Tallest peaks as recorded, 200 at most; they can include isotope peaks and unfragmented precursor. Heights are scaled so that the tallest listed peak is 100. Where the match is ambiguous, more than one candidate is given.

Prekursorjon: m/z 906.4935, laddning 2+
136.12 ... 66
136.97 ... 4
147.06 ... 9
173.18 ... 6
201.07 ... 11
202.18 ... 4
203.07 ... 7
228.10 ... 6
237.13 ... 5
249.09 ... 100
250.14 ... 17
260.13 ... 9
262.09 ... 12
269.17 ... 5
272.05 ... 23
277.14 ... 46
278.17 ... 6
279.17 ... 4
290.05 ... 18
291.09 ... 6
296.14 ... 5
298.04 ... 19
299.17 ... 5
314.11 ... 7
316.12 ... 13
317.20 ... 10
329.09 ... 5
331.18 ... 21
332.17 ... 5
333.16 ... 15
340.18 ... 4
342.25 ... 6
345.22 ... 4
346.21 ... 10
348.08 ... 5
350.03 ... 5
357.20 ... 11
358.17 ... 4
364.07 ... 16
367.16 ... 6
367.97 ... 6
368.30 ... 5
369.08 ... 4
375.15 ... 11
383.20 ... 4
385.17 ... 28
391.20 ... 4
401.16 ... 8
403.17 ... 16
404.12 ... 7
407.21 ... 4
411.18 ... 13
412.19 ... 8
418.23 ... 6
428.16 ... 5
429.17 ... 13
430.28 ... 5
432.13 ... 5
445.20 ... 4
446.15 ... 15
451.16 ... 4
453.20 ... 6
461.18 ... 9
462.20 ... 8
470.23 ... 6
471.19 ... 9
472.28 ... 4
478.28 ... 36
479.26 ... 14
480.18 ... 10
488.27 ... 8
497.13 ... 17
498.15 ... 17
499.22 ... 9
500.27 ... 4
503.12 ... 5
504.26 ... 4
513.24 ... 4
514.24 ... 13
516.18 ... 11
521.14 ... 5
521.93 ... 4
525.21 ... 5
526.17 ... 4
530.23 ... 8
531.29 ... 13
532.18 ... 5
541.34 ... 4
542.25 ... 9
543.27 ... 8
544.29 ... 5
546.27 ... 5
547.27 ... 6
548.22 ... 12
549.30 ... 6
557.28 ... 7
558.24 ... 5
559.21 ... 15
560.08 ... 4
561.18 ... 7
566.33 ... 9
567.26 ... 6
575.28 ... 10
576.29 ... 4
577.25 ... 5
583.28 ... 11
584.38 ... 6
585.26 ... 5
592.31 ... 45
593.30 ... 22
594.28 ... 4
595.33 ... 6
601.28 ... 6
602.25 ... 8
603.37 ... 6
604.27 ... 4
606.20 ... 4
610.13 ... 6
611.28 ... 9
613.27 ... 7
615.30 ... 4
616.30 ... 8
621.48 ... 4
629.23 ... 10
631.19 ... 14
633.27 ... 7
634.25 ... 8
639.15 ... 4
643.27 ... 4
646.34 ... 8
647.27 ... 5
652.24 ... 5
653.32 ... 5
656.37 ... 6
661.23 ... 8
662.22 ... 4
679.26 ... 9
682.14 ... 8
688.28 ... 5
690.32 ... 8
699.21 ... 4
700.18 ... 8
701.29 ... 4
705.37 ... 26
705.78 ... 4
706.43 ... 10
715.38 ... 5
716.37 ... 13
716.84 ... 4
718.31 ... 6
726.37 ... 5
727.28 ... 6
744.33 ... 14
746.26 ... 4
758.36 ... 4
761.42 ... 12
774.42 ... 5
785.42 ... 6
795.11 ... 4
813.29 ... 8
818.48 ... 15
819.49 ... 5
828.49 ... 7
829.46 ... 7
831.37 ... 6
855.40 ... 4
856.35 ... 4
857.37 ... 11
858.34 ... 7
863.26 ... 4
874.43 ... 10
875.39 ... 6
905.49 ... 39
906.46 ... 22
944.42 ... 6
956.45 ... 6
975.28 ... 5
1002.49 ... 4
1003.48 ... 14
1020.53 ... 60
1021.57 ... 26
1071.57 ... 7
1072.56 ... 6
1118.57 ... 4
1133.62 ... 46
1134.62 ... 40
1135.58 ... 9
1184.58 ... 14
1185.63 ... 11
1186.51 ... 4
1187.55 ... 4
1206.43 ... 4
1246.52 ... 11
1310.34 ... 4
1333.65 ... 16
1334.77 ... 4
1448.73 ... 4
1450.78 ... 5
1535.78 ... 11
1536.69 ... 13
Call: YLSDSLLDSLLNFAIK (very high)
Monoisotopic mass: 1810.9717 Da
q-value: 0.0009
Taxon: Trichodesmium erythraeum
Measured neutral mass: 1810.972 Da
Residues whose order the peaks leave open: Y1-L2, D8-S9
Peak identities: 147.06 y(1) | 249.09 a(2) | 260.13 y(2) | 277.14 b(2) | 331.18 y(3) | 346.21 b(3)-H2O | 364.07 b(3) | 451.16 a(4) | 461.18 b(4)-H2O | 478.28 y(4) | 548.22 b(5)-H2O | 549.30 b(5)-H2O iso1 | 566.33 b(5) | 575.28 y(5)-NH3 | 576.29 y(5)-NH3 iso1 | 592.31 y(5) | 593.30 y(5) iso1 | 661.23 b(6)-H2O | 662.22 b(6)-H2O iso1 | 679.26 b(6) | 705.37 y(6) | 774.42 b(7)-H2O | 818.48 y(7) | 819.49 y(7) iso1 | 1002.49 y(9)-H2O | 1003.48 y(9)-NH3 | 1020.53 y(9) | 1021.57 y(9) iso1 | 1133.62 y(10) | 1134.62 y(10) iso1 | 1333.65 y(12) | 1448.73 y(13) | 1535.78 y(14)

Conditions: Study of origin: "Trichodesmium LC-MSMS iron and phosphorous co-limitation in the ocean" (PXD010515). Derived from Trichodesmium erythraeum IMS101. The sample: strain: IMS101. The digest was prepared with trypsin. Note that the instrument was Orbitrap Fusion. Fragments were measured at unit resolution, so match them within 0.5 m/z.